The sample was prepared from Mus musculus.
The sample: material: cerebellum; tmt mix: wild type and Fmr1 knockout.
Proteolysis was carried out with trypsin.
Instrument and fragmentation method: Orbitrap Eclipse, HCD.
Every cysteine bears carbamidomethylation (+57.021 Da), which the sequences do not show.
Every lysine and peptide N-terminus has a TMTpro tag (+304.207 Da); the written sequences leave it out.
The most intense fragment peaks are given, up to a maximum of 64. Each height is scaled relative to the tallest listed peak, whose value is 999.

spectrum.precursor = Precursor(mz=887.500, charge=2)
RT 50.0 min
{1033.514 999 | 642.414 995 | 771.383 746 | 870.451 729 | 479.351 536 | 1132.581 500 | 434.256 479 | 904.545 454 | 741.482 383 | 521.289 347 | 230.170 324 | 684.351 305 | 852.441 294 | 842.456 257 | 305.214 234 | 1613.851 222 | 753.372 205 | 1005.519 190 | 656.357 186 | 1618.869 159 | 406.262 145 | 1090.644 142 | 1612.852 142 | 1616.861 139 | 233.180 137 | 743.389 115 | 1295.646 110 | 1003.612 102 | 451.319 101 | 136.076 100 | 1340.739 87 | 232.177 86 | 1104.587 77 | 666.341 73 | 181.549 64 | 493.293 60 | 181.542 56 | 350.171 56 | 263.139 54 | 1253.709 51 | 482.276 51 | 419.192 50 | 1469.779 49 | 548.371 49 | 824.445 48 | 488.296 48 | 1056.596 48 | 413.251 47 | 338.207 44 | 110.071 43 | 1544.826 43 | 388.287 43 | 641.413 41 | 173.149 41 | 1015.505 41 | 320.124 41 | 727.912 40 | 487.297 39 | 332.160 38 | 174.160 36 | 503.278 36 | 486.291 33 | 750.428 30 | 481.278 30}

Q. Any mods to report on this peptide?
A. No modification to report.

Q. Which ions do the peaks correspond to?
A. 451.319 -> y_1+ +K, 1003.612 -> y_5+, 1090.644 -> y_6+ +S, 1253.709 -> y_7+ +Y, 1340.739 -> y_8+ +S, 434.256 -> b_1+ +E, 521.289 -> b_2+ +S, 684.351 -> b_3+ +Y, 771.383 -> b_4+ +S, 503.278 -> b_2-H2O+, 666.341 -> b_3-H2O+, 753.372 -> b_4-H2O+, 406.262 -> a_1+, 493.293 -> a_2+, 656.357 -> a_3+, 743.389 -> a_4+, 136.076 -> immonium Y, 305.214 -> tag ion

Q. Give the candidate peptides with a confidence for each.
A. ESYSIYIYK
Certainty: 98%

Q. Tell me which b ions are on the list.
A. b1, b2, b3 and b4.

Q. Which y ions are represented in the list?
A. y1, y5, y6, y7 and y8.